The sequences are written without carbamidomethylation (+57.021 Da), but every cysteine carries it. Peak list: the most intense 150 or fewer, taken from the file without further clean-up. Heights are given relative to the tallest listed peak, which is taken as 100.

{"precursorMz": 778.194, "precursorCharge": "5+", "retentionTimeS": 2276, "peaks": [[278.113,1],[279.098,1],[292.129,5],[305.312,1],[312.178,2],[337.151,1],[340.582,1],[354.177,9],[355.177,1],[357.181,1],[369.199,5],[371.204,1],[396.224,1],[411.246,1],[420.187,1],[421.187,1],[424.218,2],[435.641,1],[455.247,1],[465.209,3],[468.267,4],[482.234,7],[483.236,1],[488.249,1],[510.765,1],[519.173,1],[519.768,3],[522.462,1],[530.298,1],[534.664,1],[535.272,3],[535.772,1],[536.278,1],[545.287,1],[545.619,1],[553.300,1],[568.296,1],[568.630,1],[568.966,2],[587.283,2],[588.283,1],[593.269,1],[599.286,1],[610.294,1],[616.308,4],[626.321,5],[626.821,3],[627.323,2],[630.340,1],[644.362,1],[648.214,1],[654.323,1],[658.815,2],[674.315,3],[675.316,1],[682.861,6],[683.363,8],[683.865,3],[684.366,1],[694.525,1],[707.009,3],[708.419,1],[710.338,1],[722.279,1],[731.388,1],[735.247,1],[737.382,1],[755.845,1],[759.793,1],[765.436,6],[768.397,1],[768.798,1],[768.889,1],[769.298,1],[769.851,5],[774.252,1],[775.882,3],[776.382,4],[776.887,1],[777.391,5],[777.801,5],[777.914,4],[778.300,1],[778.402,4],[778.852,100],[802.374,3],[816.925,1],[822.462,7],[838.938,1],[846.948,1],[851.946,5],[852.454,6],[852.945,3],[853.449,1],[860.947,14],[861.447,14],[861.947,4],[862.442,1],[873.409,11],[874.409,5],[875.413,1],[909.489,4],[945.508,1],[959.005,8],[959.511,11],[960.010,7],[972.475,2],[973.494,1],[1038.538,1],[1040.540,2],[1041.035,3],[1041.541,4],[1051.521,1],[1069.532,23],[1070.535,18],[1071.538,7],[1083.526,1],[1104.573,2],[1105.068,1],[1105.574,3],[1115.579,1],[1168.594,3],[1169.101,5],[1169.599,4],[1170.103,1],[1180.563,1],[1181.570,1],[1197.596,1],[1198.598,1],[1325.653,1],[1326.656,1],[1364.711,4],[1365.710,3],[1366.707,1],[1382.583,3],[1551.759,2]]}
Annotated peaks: 278.113 is YGG internal, 292.129 is YQ internal, 354.177 is QQP internal, 355.177 is QQP internal+i, 396.224 is QPVA internal, 420.187 is YQQ internal, 424.218 is y4, 482.234 is QQQP internal, 483.236 is QQQP internal+i, 488.249 is PVYQ internal, 535.272 is y10(2+), 535.772 is y10(2+)+i, 536.278 is y10(2+)+2i, 553.300 is PTSAPV internal, 587.283 is y5, 588.283 is y5+i, 616.308 is PVYQQ internal, 626.321 is b10(2+), 626.821 is b10(2+)+i, 627.323 is b10(2+)+2i, 654.323 is y12-H2O(2+), 674.315 is y6, 675.316 is y6+i, 682.861 is b11(2+), 683.363 is PHHIPT internal, 684.366 is PHHIPT internal+i, 731.388 is b12(2+), 775.882 is y14(2+), 776.382 is y14(2+)+i, 776.887 is y14(2+)+2i, 802.374 is y7, 816.925 is b14-NH3(2+), 851.946 is b15-H2O(2+), 852.454 is b15-H2O(2+)+i, 860.947 is b15(2+), 861.447 is b15(2+)+i, 861.947 is b15(2+)+2i, 862.442 is b15(2+)+3i, 873.409 is y8, 874.409 is y8+i, 875.413 is y8+2i, 959.005 is b17(2+), 959.511 is b8-H2O, 972.475 is y9, 1040.540 is b18(2+), 1041.035 is b18(2+)+i, 1041.541 is b18(2+)+2i, 1051.521 is y10-H2O, 1069.532 is y10, 1070.535 is y10+i, 1071.538 is y10+2i, 1083.526 is y19(2+), 1104.573 is b19(2+), 1105.068 is b19(2+)+i, 1168.594 is b20(2+), 1169.101 is b20(2+)+i, 1169.599 is b20(2+)+2i, 1170.103 is b20(2+)+3i, 1180.563 is y11-NH3, 1181.570 is y11-NH3+i, 1197.596 is y11, 1198.598 is y11+i, 1325.653 is y12, 1326.656 is y12+i, 1364.711 is b11, 1365.710 is b11+i, 1366.707 is b11+2i
Rank 1: RPLEQQQPHHIPTSAPVYQQPQQQPVAQSYGGYK isolated at M+1 (fairly confident)
Modified residues: none | Elemental formula: C173H261N51O52 | Bond coverage: 17 of 33 | Stretches of unproven order: R1-H10, T13-A15, P16-V17, P21-Q22, G31-K34

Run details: Taxonomy: Homo sapiens. The sample: strain: primary adipose-derived stem cells; medium: StemPro E8 serum- and albumin-free medium; time: 24 h preconditioning; method: nanoUPLC C18 reversed phase, Q Exactive Plus, positive mode, label-free. Protein digestion was performed with trypsin. The fragments were produced by HCD.